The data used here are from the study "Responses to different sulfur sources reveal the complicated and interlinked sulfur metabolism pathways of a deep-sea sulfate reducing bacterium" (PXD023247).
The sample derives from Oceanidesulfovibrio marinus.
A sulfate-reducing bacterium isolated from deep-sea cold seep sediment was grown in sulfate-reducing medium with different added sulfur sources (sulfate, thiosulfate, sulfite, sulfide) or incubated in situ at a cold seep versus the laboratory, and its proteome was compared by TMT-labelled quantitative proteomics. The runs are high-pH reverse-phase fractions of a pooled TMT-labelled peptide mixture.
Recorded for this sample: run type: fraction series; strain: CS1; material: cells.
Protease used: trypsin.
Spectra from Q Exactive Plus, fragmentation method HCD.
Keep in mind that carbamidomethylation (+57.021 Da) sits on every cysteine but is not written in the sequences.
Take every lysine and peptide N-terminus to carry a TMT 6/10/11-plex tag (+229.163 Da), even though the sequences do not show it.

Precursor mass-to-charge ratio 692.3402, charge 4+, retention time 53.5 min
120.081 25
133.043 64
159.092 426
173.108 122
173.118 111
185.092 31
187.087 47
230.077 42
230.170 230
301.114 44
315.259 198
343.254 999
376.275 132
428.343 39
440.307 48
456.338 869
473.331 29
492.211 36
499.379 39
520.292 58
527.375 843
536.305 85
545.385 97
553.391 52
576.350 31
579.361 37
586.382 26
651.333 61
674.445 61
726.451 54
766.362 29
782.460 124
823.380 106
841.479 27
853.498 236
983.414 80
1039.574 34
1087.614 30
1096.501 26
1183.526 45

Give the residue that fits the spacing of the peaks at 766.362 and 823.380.
gap=57.018; residue=glycine (G); residue mass=57.021

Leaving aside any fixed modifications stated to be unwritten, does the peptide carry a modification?
No.

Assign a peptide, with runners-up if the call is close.
PIIGGDAWAGGDLMSLCGDDCK
Certainty: 98%
Alternatives: none

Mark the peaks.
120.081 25 none
133.043 64 immonium C(cam)
159.092 426 immonium W
173.108 122 none
173.118 111 none
185.092 31 none
187.087 47 none
230.077 42 internal GGD
230.170 230 whole tag
301.114 44 internal GGDA
315.259 198 none
343.254 999 none
376.275 132 y1
428.343 39 none
440.307 48 b2
456.338 869 none
473.331 29 none
492.211 36 y6^2
499.379 39 none
520.292 58 none
527.375 843 none
536.305 85 y2
545.385 97 none
553.391 52 b3
576.350 31 none
579.361 37 none
586.382 26 none
651.333 61 y3
674.445 61 none
726.451 54 none
766.362 29 y4
782.460 124 b6
823.380 106 y5
841.479 27 none
853.498 236 b7
983.414 80 y6
1039.574 34 b8
1087.614 30 none
1096.501 26 y7
1183.526 45 y8

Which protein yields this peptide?
ABC transporter substrate-binding protein (DQK91_13695, A0A6P1ZF97), residues 249 to 270.

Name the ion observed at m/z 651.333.
m/z 651.333: y3, the last 3 residues (DCK), charge 1+.